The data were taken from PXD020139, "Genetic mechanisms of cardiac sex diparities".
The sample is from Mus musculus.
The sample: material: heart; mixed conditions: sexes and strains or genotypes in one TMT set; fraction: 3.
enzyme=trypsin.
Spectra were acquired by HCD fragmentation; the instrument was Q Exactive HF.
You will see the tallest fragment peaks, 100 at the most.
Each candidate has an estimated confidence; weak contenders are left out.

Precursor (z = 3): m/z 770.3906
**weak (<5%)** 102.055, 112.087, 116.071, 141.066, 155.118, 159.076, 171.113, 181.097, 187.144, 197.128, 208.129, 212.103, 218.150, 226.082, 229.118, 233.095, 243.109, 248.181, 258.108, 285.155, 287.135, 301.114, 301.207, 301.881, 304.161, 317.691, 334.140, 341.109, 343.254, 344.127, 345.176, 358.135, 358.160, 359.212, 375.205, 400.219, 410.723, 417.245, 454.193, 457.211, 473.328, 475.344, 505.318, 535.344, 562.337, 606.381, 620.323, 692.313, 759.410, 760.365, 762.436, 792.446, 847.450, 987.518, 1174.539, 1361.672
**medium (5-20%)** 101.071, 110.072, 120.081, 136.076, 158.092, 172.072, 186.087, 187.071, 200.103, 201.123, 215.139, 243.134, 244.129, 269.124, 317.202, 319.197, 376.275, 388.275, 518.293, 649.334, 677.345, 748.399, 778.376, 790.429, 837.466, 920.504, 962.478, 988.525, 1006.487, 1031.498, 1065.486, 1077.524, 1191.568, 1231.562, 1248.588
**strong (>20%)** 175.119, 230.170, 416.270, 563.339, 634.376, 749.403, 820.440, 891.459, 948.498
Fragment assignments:
175.119,y1
304.161,y2
417.245,y3
518.293,y4
649.334,y5
778.376,y6
891.459,y7
1006.487,y8
1077.524,y9
1191.568,y10
1248.588,y11
1361.672,y12
317.202,b1
416.270,b2
563.339,b3
634.376,b4
749.403,b5
820.440,b6
948.498,b7
158.092,y1-NH3
287.135,y2-NH3
400.219,y3-NH3
760.365,y6-H2O
1174.539,y10-NH3
1231.562,y11-NH3
388.275,a2
535.344,a3
606.381,a4
792.446,a6
920.504,a7
159.076,int(AD-CO)
171.113,int(LG)
172.072,int(GN)
186.087,int(NA)
187.071,int(AD)
187.144,int(TL-CO)
197.128,int(TL-H2O)
200.103,int(AQ)
201.123,int(DI-CO)
215.139,int(TL)
229.118,int(DI)
233.095,int(MT)
243.109,int(GNA)
243.134,int(IE)
258.108,int(ADA)
285.155,int(LGN)
301.114,int(NAD)
334.140,int(FAD)
358.135,int(GNAD)
358.160,int(DIE)
101.071,immonium Q
102.055,immonium E
112.087,immonium R-NH3
120.081,immonium F
230.170,intact tag
Leading candidate: (+229.16)-SVFADAQLGNADIEMTLER
Confidence: firm, 99%
Modifications: a TMT 6/10/11-plex tag on the N-terminus
Formula: C96[13C]4H162N25[15N]O34S
Monoisotopic mass: 2308.1572 Da
Mass error: -3.1 ppm
Matched intensity: 72%
Bond coverage: 18 of 18
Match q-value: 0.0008
Protein match: Plakophilin-2 (Pkp2, Q9CQ73)
Organism: Mus musculus
Neutral mass: 2308.150 Da